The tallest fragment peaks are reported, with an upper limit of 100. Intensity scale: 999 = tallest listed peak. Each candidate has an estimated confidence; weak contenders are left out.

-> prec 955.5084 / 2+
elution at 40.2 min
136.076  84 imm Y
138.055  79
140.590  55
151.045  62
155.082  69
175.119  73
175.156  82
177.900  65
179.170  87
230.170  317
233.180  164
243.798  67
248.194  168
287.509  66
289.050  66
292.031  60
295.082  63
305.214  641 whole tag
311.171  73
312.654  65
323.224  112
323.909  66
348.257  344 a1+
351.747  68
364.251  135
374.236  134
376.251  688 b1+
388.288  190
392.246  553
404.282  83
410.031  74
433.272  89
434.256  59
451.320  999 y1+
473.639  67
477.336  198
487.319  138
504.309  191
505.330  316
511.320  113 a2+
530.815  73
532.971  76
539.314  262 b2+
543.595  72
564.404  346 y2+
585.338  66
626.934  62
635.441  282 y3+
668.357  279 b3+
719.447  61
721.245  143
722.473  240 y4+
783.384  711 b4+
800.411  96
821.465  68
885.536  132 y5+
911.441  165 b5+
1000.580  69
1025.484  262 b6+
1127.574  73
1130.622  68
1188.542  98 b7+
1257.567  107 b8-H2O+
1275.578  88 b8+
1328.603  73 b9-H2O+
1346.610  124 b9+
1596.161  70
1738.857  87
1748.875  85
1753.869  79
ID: (+304.21)-AYEDQNYSALK(+304.21)
P(correct): 99%
Theoretical neutral mass: 1909.0078 Da
Precursor error: -2.9 ppm
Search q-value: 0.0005
Protein match: Calpain-5 (Capn5, G3V7U6)
Residues: 117-127
Species: Rattus norvegicus
Order not shown by the fragments: none

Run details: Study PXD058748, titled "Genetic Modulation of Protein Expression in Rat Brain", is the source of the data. Organism: Rattus norvegicus. Sample details: material: whole brain. Proteolysis was carried out with trypsin. Acquired on Orbitrap Fusion with HCD.